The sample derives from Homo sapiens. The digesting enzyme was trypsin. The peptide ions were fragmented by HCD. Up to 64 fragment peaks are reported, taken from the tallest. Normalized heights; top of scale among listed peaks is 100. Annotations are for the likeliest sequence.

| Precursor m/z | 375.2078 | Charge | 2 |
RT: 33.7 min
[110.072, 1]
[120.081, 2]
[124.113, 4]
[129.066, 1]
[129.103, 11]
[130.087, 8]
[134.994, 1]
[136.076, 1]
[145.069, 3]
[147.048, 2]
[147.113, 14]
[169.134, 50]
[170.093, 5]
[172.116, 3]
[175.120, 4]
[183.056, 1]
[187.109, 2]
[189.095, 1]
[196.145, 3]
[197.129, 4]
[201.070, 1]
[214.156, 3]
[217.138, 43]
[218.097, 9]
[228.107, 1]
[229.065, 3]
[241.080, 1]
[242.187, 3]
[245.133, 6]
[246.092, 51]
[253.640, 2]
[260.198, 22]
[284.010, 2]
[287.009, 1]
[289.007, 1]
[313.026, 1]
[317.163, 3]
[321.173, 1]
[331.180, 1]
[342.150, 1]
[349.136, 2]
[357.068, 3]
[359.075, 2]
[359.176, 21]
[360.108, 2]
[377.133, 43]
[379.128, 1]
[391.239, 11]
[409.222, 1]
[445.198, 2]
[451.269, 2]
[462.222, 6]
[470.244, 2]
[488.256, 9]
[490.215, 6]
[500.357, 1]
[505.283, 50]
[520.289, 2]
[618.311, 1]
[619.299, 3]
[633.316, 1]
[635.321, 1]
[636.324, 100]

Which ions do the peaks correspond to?
147.11 -> y1 +K, 260.20 -> y2 +I, 391.24 -> y3 +M, 505.28 -> y4 +N, 636.32 -> y5 +M, 245.13 -> b2 +IM, 359.18 -> b3 +N, 490.22 -> b4 +M, 129.10 -> y1-H2O, 130.09 -> y1-NH3, 242.19 -> y2-H2O, 488.26 -> y4-NH3, 619.30 -> y5-NH3, 342.15 -> b3-NH3, 217.14 -> a2, 331.18 -> a3, 462.22 -> a4, 218.10 -> int. MN-CO, 246.09 -> int. MN, 377.13 -> int. MNM

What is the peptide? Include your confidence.
IMNMIK [0.99]